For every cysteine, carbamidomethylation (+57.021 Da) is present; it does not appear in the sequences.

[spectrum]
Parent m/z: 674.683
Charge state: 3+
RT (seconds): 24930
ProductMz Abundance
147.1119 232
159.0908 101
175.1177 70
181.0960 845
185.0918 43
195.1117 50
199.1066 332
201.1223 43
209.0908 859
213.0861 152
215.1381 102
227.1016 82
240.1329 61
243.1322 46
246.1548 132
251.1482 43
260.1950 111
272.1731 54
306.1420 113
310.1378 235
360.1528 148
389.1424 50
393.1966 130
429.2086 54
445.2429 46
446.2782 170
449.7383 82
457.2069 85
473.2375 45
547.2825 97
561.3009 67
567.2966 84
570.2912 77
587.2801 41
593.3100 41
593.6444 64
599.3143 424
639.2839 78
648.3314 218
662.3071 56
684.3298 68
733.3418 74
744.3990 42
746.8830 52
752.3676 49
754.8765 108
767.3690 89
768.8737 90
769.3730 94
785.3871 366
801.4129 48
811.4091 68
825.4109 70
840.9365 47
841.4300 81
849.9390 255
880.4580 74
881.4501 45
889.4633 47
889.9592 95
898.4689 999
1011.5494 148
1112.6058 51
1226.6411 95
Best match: EPPPDFLNTILHSDWIK (confident)
Elemental formula: C95H140N22O27
Calculated monoisotopic mass: 2021.0258 Da
Matched intensity: 73%
Protein match: Ribosome biogenesis protein WDR12 homolog (TRIADDRAFT_55049, B3RQN1)
Location: 99-115
Residues the ladder does not order: E1-P2, D5-L7
Labelled peaks: 147.1119 is y1, 260.1950 is y2, 446.2782 is y3, 561.3009 is y4, 648.3314 is y5, 785.3871 is y6, 393.1966 is y6++, 898.4689 is y7, 449.7383 is y7++, 1011.5494 is y8, 1112.6058 is y9, 1226.6411 is y10, 801.4129 is y13++, 849.9390 is y14++, 599.3143 is y15+++, 227.1016 is b2, 767.3690 is y6-H2O, 880.4580 is y7-H2O, 881.4501 is y7-NH3, 840.9365 is y14-H2O++, 841.4300 is y14-NH3++, 889.4633 is y15-H2O++, 889.9592 is y15-NH3++, 209.0908 is b2-H2O, 306.1420 is b3-H2O, 199.1066 is a2, 185.0918 is int(PD-CO), 195.1117 is int(PP), 213.0861 is int(PD), 215.1381 is int(TI), 251.1482 is int(LH), 310.1378 is int(PPD), 360.1528 is int(PDF), 389.1424 is int(SDW), 457.2069 is int(PPDF), 473.2375 is int(PDFL), 570.2912 is int(PPDFL), 587.2801 is int(PDFLN), 684.3298 is int(PPDFLN), 159.0908 is W immonium

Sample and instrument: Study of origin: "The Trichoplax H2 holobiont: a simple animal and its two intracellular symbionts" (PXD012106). The material is from Trichoplax sp. H2. Experimental condition: material: whole animals. Digested with trypsin. The mass spectrometer used was Q Exactive, with HCD as the fragmentation method.